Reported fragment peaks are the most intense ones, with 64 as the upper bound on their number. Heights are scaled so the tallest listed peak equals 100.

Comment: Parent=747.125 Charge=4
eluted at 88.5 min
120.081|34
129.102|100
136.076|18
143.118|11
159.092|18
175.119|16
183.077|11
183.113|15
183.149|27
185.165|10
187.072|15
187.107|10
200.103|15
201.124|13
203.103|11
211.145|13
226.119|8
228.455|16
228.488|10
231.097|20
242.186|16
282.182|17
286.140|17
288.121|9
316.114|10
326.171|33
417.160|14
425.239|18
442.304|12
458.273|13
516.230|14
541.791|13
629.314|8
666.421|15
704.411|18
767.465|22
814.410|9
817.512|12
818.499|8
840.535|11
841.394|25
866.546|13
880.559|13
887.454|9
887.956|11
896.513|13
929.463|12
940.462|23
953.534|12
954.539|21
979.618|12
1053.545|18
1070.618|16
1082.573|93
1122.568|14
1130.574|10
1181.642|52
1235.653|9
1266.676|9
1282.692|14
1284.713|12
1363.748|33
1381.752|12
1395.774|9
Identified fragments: 175.119 y1; 458.273 y4; 704.411 y6; 887.454 y14++; 929.463 y23+++; 200.103 b2; 183.077 b2-NH3; 120.081 imm F; 159.092 imm W; 887.956 y14++ 13C
Top hit: AQGNAWVDKEIFSDWFHHIFVPSVR [90%]
PTMs: none
Formula: C141H197N37O36
Theoretical neutral mass: 2984.4722 Da
Bonds covered: 5 of 24
Protein match: Jerky protein homolog (JRK, O75564)
Neutral mass: 2984.471 Da
Order taken from the database: A1-Q2, G3-I11, F12-I19, F20-V21, P22-V24

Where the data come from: Taxon: Homo sapiens. Experimental condition: strain: HEK-293T; material: nuclear extract; extract: mNeonGreen-Trap immunoprecipitation. For digestion, trypsin was used. Instrument used: Orbitrap Exploris 480. Fragmentation used: HCD.